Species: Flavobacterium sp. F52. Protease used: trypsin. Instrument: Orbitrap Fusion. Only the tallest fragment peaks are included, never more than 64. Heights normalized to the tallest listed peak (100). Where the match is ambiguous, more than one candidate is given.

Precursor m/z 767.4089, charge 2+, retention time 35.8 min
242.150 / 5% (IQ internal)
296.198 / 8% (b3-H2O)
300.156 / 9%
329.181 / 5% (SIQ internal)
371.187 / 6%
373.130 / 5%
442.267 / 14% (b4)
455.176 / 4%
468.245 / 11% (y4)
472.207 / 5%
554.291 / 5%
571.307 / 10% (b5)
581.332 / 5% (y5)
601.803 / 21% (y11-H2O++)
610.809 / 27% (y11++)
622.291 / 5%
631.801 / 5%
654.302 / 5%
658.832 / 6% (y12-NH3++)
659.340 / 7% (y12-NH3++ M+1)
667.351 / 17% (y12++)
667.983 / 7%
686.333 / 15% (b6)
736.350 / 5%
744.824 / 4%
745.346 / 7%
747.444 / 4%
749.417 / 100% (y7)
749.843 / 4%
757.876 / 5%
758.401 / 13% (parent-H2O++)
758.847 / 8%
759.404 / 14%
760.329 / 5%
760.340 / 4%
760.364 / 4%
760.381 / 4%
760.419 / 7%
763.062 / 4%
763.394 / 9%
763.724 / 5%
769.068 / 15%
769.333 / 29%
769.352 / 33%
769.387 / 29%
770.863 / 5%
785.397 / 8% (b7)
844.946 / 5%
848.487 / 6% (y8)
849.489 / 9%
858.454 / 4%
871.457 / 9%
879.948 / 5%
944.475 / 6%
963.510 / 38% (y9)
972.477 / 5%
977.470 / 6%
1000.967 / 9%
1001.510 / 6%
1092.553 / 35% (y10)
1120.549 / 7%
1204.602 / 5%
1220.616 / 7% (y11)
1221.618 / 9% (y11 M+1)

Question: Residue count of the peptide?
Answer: Peptide length = 14 residues.

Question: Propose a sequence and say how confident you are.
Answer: LSIQEDVPAITGYK
Confidence: high, 99%
Next best: none

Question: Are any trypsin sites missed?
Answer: None.

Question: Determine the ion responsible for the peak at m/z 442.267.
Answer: What appears at m/z 442.267 is b4, namely the first 4 residues (LSIQ), charge 1+.

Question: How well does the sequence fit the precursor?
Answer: The theoretical m/z is 767.4116, which gives an error of -3.5 ppm.